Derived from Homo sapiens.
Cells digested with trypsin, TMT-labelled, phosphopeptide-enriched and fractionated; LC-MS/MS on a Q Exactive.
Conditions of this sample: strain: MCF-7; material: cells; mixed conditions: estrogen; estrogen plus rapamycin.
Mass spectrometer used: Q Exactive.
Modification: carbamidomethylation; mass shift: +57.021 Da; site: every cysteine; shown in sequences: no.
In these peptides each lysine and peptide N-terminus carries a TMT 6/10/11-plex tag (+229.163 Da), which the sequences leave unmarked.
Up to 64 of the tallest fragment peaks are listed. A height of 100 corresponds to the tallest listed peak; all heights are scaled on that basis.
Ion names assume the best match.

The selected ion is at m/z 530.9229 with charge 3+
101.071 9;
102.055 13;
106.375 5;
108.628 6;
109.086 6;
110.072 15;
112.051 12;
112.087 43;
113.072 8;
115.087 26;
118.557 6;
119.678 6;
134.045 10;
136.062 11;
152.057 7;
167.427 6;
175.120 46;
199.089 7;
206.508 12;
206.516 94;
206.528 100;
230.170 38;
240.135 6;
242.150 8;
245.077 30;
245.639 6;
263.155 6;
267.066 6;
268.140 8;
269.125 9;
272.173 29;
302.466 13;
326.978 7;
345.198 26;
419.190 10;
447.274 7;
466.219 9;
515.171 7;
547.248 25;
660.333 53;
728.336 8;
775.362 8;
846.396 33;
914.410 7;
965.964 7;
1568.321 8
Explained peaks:
101.071 → imm Q
102.055 → imm E
112.087 → imm R-NH3
134.045 → y1
230.170 → intact tag
242.150 → b2-H2O^2
245.077 → y2-H2O
345.198 → b1
419.190 → y3
466.219 → b6^2
547.248 → y4
660.333 → y5
728.336 → b4-NH3
775.362 → y6
846.396 → y7
914.410 → b6-NH3
Interpretation: DREDADIQRED
Confidence: 99%
Not ruled out: none
Formula: C60[13C]4H104N19[15N]O27 | Calculated monoisotopic mass: 1589.7484 Da | Share of listed intensity explained: 40% | Bonds covered: 7 of 10